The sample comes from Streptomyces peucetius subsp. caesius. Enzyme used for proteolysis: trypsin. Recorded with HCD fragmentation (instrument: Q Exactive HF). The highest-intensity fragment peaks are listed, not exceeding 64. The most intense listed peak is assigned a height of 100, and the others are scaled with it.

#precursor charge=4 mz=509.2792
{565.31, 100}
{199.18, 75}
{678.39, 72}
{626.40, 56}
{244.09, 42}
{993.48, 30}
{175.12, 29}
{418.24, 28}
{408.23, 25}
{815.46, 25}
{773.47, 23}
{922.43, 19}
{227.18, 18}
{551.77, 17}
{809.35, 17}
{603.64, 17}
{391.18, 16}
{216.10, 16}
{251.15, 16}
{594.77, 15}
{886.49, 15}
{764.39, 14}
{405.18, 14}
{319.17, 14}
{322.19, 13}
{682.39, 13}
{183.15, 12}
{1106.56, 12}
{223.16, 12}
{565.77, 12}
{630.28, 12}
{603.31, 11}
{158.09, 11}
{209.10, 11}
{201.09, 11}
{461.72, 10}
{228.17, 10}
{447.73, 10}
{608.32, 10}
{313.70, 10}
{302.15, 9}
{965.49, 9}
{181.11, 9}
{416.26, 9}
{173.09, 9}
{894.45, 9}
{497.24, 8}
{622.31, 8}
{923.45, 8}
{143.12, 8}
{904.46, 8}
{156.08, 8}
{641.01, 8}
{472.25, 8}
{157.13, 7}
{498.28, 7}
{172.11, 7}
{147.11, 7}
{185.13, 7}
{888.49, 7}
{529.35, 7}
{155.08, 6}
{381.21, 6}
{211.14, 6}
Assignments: 157.13 = internal LA-CO, 158.09 = y1-NH3, 173.09 = internal AE-CO, 175.12 = y1, 181.11 = internal AH-CO, 185.13 = internal LA, 199.18 = a2, 201.09 = internal AE, 209.10 = internal AH, 223.16 = internal HL-CO, 227.18 = b2, 251.15 = internal HL, 302.15 = y3-NH3, 319.17 = y3, 322.19 = internal AHL, 408.23 = y7 2+, 418.24 = y4, 498.28 = y13 3+, 565.31 = y5, 603.31 = y16 3+, 603.64 = y16 3+ 13C, 641.01 = y17 3+, 678.39 = y6, 682.39 = y12 2+, 815.46 = y7, 886.49 = y8, 904.46 = y16 2+
Putative peptide: LLAEDERAHLAHLFVSGR
Probability: 0.99
PTMs: none
Molecular formula: C90H144N28O26
Theoretical neutral mass: 2033.0807 Da
Error: +3.5 ppm
Bonds covered: 11 of 17
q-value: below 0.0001
Neutral mass: 2033.088 Da
Order not fixed by the main ion series: A3-D5, R7-L10, S16-G17